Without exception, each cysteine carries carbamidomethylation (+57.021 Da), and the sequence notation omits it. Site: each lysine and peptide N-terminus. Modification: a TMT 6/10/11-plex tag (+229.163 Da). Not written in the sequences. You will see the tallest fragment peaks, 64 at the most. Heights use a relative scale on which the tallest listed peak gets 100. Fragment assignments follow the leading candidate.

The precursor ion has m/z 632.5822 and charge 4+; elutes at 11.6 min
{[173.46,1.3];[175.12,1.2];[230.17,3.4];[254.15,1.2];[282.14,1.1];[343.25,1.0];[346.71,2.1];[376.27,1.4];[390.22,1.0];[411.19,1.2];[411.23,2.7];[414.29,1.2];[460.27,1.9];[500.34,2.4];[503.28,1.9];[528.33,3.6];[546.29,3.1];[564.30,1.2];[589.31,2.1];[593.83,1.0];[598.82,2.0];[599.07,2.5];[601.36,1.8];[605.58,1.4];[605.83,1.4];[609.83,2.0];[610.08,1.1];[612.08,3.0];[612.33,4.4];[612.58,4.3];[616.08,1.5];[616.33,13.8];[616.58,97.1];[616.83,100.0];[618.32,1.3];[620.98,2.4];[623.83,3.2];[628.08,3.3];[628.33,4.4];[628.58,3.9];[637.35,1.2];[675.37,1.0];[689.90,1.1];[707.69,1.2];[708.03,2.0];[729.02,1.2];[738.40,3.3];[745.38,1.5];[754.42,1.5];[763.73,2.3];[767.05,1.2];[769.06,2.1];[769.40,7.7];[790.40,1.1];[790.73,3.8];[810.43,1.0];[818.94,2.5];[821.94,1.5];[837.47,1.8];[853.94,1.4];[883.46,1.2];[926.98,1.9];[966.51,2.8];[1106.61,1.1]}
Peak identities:
175.12	y1
230.17	cleaved tag
343.25	b1
346.71	y3++
411.23	y4++
414.29	b2
460.27	y7+++
500.34	a3
503.28	y8+++
528.33	b3
546.29	y9+++
589.31	y10+++
616.58	precursor-CH4SO++++
616.83	precursor-CH4SO++++ 13C
618.32	y11+++
628.08	precursor-H2O++++
628.33	precursor-NH3++++
628.58	precursor-NH3++++ 13C
675.37	b4
729.02	y14+++
754.42	y8++
810.43	y9-NH3++
818.94	y9++
853.94	b11++
883.46	y10++
926.98	y11++
Interpretation: LANM[Oxidation]SEEEAKEECKR
Reliability: 0.90
Could also be: none
Modifications: oxidation on M4; Monoisotopic mass: 2526.3027 Da; Precursor mass error: -1.2 ppm; Matched intensity: 73%; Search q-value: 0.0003; Organism: Chaetomium thermophilum; Residues the ladder does not order: A9-E11, C13-K14

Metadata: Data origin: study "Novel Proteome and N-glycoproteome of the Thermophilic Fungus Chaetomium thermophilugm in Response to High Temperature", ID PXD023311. The sample derives from Thermochaetoides thermophila. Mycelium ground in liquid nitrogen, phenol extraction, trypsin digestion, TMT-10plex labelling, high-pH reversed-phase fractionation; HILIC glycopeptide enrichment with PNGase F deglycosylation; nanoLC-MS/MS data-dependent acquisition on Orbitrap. The sample: strain: CGMCC 3.17990; material: mycelium; medium: CCM medium; time: 3 days growth; temperature: 30, 50 and 55 °C mixed in one TMT set; fraction: 7. Protein cleavage by trypsin. The instrument was Q Exactive Plus, and the fragmentation method was HCD.